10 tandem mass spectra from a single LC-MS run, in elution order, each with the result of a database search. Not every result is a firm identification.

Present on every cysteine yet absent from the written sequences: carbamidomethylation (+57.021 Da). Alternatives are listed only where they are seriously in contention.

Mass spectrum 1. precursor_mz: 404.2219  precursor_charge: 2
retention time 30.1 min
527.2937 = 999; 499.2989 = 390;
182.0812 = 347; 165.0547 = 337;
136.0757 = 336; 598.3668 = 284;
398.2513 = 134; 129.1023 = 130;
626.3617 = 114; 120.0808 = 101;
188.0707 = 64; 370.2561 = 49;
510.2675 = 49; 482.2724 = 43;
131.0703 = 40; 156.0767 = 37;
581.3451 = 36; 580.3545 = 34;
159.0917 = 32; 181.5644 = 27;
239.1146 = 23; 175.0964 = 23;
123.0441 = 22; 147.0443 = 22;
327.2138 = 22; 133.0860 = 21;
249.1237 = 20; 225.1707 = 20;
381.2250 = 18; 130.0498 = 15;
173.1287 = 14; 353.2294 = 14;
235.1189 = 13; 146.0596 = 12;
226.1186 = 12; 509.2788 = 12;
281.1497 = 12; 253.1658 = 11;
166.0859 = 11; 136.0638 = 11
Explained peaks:
m/z 182.0812: y(1) +Y
m/z 281.1497: y(2) +V
m/z 327.2138: b(3) +RIG
m/z 398.2513: b(4) +A
m/z 527.2937: b(5) +E
m/z 626.3617: b(6) +V
m/z 253.1658: b(2)-NH3
m/z 381.2250: b(4)-NH3
m/z 509.2788: b(5)-H2O
m/z 510.2675: b(5)-NH3
m/z 370.2561: a(4)
m/z 499.2989: a(5)
m/z 598.3668: a(6)
m/z 136.0757: immonium Y
Suggested sequence: RIGAEVY 0.85; RLGAEVY 0.10
Chemical formula: C36H58N10O11; Intensity explained: 71%; Order not shown by the fragments: R1-G3

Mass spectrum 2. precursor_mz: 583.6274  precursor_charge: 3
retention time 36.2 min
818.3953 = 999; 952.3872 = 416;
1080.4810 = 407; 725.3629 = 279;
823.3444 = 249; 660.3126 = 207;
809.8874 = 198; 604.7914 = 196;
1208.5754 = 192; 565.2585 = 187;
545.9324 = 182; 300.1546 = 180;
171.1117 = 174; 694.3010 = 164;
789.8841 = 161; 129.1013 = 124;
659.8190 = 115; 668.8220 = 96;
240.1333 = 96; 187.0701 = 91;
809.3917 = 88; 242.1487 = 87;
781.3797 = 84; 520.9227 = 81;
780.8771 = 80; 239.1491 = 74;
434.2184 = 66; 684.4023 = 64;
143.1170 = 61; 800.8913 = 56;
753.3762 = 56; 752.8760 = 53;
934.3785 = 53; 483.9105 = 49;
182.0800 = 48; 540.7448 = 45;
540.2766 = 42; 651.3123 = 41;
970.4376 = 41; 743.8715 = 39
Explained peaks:
m/z 434.2184: y(3) +RQM
m/z 565.2585: y(4) +M
m/z 694.3010: y(5) +E
m/z 823.3444: y(6) +E
m/z 952.3872: y(7) +E
m/z 1080.4810: y(8) +K
m/z 540.7448: y(8) 2+
m/z 1208.5754: y(9) +K
m/z 604.7914: y(9) 2+
m/z 668.8220: y(10) 2+ +Q
m/z 725.3629: y(11) 2+ +L
m/z 483.9105: y(11) 3+
m/z 789.8841: y(12) 2+ +E
m/z 818.3953: y(13) 2+ +G
m/z 545.9324: y(13) 3+
m/z 171.1117: b(2) +LG
m/z 300.1546: b(3) +E
m/z 934.3785: y(7)-H2O
m/z 659.8190: y(10)-H2O 2+
m/z 660.3126: y(10)-NH3 2+
m/z 780.8771: y(12)-H2O 2+
m/z 809.3917: y(13)-H2O 2+
m/z 809.8874: y(13)-NH3 2+
m/z 143.1170: a(2)
m/z 187.0701: internal-GE
m/z 242.1487: internal-LQ
m/z 781.3797: y(12)-H2O 2+ 13C
Suggested sequence: LGELQKKEEEMRQM 0.99
Chemical formula: C72H125N21O25S2; Intensity explained: 86%; Cleavage: one end was not made by the enzyme; Order not shown by the fragments: R12-M14

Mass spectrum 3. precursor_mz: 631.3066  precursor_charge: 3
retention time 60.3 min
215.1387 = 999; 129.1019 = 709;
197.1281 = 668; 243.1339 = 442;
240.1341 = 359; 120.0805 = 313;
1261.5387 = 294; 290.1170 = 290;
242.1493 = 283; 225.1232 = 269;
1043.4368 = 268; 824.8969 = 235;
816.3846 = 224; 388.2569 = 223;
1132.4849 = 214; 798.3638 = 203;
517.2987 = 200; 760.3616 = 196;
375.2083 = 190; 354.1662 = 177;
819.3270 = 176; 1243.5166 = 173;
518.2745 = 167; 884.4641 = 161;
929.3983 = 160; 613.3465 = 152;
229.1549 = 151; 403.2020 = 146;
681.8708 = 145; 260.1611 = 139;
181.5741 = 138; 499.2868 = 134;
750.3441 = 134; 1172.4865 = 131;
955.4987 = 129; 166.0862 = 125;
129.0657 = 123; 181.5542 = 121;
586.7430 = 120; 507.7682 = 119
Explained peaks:
m/z 260.1611: y(2) +QL
m/z 388.2569: y(3) +K
m/z 517.2987: y(4) +E
m/z 760.3616: y(13) 2+
m/z 824.8969: y(14) 2+ +E
m/z 243.1339: b(2) +EI
m/z 1261.5387: b(11)
m/z 816.3846: b(14) 2+ +LEK
m/z 242.1493: y(2)-H2O
m/z 499.2868: y(4)-H2O
m/z 613.3465: y(5)-NH3
m/z 225.1232: b(2)-H2O
m/z 354.1662: b(3)-H2O
m/z 798.3638: b(7)-H2O
m/z 929.3983: b(8)-H2O
m/z 1043.4368: b(9)-H2O
m/z 1172.4865: b(10)-H2O
m/z 586.7430: b(10)-H2O 2+
m/z 1243.5166: b(11)-H2O
m/z 215.1387: a(2)
Suggested sequence: EIEACRGMNEALEKQL picked at isotope +1 0.90
Chemical formula: C77H131N23O28S2; Intensity explained: 52%; Organism: Homo sapiens; Order not shown by the fragments: E1-I2, A4-A11, Q15-L16

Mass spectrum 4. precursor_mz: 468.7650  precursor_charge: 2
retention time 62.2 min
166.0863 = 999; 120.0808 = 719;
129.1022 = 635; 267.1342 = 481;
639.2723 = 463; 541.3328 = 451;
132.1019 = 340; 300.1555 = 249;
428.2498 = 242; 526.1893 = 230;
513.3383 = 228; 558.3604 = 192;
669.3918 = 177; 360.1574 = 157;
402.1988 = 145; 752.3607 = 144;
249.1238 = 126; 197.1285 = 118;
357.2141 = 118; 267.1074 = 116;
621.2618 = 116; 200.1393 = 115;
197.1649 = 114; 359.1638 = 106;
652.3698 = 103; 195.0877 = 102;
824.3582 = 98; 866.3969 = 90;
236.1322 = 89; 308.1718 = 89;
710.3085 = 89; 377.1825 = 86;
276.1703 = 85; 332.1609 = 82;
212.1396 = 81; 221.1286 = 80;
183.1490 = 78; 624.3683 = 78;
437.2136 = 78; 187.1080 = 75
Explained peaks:
m/z 166.0863: y(1) +F
m/z 267.1342: y(2) +T
m/z 357.2141: b(3) +KLD
m/z 428.2498: b(4) +A
m/z 541.3328: b(5) +L
m/z 669.3918: b(6) +Q
m/z 249.1238: y(2)-H2O
m/z 377.1825: y(3)-H2O
m/z 652.3698: b(6)-NH3
m/z 513.3383: a(5)
m/z 300.1555: internal-LDA
m/z 120.0808: immonium F
Suggested sequence: KLDALQTF picked at isotope +1 0.99
Chemical formula: C43H70N10O13; Intensity explained: 49%; Organism: Homo sapiens; Order not shown by the fragments: K1-D3

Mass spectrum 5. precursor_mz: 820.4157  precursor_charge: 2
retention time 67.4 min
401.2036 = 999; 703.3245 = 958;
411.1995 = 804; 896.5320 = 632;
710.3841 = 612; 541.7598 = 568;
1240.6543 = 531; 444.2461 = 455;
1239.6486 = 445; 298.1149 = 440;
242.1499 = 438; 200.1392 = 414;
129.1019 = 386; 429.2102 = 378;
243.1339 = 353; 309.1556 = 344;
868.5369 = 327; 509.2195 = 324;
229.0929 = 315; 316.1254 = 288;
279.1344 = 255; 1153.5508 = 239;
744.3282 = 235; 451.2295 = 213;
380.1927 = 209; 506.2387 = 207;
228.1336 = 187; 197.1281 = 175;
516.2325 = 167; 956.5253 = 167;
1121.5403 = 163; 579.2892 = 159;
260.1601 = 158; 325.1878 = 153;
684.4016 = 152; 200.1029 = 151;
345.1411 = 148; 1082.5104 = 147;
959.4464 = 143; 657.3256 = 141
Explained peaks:
m/z 260.1601: y(2) +QL
m/z 710.3841: y(7)
m/z 1121.5403: y(11)
m/z 228.1336: b(2) +NI
m/z 325.1878: b(3) +P
m/z 242.1499: y(2)-H2O
m/z 243.1339: y(2)-NH3
m/z 200.1392: a(2)
Suggested sequence: NIPPPPPGCPPNAAQL 0.90
Chemical formula: C73H114N20O21S; Intensity explained: 18%; Organism: Homo sapiens; Cleavage: one end was not made by the enzyme; Order not shown by the fragments: N1-I2, P6-C9, P10-A14, Q15-L16

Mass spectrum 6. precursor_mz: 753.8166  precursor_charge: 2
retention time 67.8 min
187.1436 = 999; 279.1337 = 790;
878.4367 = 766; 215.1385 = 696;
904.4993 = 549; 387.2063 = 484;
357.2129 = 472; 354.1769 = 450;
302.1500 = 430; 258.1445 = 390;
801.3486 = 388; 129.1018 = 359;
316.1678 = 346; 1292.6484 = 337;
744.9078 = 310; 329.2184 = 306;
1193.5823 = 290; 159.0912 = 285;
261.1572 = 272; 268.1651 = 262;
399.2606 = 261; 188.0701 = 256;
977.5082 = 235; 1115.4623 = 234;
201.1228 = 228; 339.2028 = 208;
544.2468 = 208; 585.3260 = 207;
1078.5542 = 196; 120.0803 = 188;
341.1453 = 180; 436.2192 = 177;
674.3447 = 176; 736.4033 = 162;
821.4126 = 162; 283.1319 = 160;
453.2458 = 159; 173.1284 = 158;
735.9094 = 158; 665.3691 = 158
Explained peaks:
m/z 544.2468: b(5)
m/z 801.3486: b(7) +QE
m/z 1115.4623: b(10) +PCG
m/z 159.0912: immonium W
Suggested sequence: SRANDQEPCGWW picked at isotope +1 0.70; something unlisted 0.30

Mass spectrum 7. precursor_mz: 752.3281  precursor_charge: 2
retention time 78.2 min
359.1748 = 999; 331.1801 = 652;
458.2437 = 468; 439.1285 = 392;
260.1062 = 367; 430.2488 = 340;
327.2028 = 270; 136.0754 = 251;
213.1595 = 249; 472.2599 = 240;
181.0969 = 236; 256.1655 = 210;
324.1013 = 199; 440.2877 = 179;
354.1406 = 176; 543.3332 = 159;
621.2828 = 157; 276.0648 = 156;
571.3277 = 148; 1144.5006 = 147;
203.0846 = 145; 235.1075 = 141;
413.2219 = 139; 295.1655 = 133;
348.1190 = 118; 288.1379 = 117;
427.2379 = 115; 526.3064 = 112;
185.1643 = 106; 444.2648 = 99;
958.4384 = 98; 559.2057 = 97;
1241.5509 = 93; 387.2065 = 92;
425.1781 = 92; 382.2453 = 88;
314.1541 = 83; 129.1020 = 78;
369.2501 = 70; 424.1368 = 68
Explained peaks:
m/z 958.4384: y(8)
m/z 1144.5006: y(10) +GE
m/z 1241.5509: y(11) +P
m/z 621.2828: y(11) 2+
m/z 235.1075: a(2)
Suggested sequence: DFPGESSNNRSFF 0.75; something unlisted 0.25

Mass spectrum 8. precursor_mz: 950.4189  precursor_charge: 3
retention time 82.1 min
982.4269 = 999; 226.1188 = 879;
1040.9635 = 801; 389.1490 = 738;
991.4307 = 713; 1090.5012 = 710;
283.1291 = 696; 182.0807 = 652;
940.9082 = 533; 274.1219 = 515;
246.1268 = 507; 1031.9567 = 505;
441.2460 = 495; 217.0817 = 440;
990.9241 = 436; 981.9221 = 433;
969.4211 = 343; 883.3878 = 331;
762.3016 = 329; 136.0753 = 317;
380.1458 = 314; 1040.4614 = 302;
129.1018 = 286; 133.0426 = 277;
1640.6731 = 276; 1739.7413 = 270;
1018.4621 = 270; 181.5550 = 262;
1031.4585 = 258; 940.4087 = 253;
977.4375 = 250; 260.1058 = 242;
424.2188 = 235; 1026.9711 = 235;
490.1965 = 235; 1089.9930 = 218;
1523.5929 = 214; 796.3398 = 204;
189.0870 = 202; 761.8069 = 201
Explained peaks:
m/z 182.0807: y(1) +Y
m/z 283.1291: y(2) +T
m/z 441.2460: b(4)
m/z 940.4087: b(16) 2+
m/z 990.9241: b(17) 2+ +T
m/z 1040.4614: b(18) 2+ +V
m/z 1089.9930: b(19) 2+ +V
m/z 380.1458: y(3)-H2O
m/z 424.2188: b(4)-NH3
m/z 981.9221: b(17)-H2O 2+
m/z 982.4269: b(17)-NH3 2+
m/z 1031.4585: b(18)-H2O 2+
m/z 1031.9567: b(18)-NH3 2+
m/z 389.1490: internal-CLD
m/z 490.1965: internal-CLDT
m/z 133.0426: immonium C(cam)
m/z 136.0753: immonium Y
m/z 940.9082: b(16) 2+ 13C
m/z 991.4307: b(17) 2+ 13C
Suggested sequence: KSPQPPVEEEDEHFDDTVVCLDTY 0.90
Chemical formula: C123H181N29O47S; Intensity explained: 53%; Organism: Homo sapiens; Cleavage: one end was not made by the enzyme; Order not shown by the fragments: K1-Q4, P5-D16, C20-D22

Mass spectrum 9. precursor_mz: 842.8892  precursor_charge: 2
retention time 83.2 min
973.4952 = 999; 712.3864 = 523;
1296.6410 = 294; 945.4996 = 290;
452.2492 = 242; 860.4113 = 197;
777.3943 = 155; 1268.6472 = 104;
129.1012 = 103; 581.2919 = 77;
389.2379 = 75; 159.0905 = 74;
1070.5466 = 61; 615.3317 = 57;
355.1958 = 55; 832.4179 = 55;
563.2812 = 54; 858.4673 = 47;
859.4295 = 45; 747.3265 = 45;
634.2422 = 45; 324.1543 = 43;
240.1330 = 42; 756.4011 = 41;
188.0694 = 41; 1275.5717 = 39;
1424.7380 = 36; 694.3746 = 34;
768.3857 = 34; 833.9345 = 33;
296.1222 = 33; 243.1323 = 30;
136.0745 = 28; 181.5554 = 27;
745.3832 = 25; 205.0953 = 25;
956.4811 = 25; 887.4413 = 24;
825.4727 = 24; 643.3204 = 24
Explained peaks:
m/z 296.1222: y(2) +NY
m/z 643.3204: b(6)
m/z 756.4011: b(7) +L
m/z 887.4413: b(8) +M
m/z 1275.5717: b(12)
m/z 136.0745: immonium Y
m/z 159.0905: immonium W
Suggested sequence: AAWGKELMEGSDLNY picked at isotope +1 0.90
Chemical formula: C74H110N18O25S; Intensity explained: 6%; Organism: Homo sapiens; Order not shown by the fragments: A1-E6, E9-D12, N14-Y15

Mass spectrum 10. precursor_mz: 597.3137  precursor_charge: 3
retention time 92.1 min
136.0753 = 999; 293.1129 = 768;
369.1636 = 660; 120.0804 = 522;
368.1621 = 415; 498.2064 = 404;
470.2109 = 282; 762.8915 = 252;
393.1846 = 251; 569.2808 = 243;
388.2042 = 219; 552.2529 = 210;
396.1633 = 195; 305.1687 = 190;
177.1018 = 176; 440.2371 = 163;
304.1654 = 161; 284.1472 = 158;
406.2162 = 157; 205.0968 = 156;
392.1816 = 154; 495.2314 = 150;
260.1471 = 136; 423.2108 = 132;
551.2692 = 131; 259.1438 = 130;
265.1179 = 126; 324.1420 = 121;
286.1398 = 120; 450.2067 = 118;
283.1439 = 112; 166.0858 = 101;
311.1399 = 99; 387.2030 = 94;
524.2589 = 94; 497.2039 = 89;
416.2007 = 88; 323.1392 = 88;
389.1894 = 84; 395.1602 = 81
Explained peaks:
m/z 166.0858: y(1) +F
m/z 762.8915: b(14) 2+
m/z 368.1621: b(3)-H2O
m/z 120.0804: immonium F
Suggested sequence: DNRLRPGLGDSITEVF picked at isotope +1 0.55; something unlisted 0.45

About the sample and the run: Taxonomy: Homo sapiens. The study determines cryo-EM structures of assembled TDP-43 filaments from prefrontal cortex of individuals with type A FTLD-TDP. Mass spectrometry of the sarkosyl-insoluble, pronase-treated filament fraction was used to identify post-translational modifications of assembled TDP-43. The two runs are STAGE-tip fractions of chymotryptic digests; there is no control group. The protein sample was treated with chymotrypsin for digestion. Fragmentation was carried out by HCD, with Orbitrap Eclipse as the instrument.